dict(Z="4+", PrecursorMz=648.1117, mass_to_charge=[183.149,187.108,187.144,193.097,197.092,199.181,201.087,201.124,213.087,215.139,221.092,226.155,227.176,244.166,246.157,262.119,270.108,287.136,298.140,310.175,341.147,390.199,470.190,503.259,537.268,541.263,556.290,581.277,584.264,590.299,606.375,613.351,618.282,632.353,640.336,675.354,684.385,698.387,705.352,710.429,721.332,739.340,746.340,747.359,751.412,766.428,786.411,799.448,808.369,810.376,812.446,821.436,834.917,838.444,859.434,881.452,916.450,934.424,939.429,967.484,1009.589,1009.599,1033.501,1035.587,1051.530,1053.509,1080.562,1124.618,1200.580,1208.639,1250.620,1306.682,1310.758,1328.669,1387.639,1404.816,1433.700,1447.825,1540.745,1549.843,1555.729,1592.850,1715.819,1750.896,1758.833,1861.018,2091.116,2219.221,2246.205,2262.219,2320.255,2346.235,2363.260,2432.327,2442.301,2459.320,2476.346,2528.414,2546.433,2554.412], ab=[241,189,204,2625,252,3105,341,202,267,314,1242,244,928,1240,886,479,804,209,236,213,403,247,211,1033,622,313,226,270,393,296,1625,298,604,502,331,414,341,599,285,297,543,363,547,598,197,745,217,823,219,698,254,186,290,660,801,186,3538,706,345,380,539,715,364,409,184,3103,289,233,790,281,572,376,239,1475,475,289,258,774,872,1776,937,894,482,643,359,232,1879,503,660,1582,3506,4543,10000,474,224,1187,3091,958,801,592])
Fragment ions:
  246.157 y2
  503.259 y4
  618.282 y5
  746.340 y6
  859.434 y7
  916.450 y8
  1053.509 y9
  1200.580 y10
  1328.669 y11
  1540.745 y13
  1750.896 y15
  2091.116 y18
  2262.219 y19
  2363.260 y20
  2476.346 y21
  227.176 b2
  2346.235 y20-NH3
  2459.320 y21-NH3
  1035.587 b18-NH3^2
  199.181 a2
  187.144 LT-CO internal
  201.087 EA internal
  213.087 PD internal
  215.139 LT internal
  698.387 PLPDKF internal
Likeliest peptide: LLTK[Carbamyl]ALRPLPDKFHGLQDQEAR, probability 0.90
PTMs: carbamylation on K4
Mass error: -0.4 ppm
Matched intensity: 51%
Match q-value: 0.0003
Neutral mass: 2588.418 Da

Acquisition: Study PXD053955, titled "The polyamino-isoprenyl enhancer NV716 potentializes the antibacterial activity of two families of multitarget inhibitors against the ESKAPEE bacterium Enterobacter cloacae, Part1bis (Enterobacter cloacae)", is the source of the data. The sample originates from Enterobacter cloacae. Recorded for this sample: strain: ATCC 23355; material: cell lysate; extract: streptavidin enrichment of click-labelled proteins. Proteins were subjected to digestion with trypsin. Acquisition was done on Q Exactive Plus. The peak lists were processed by MaxQuant, which moves fragments of known charge to their 1+ m/z.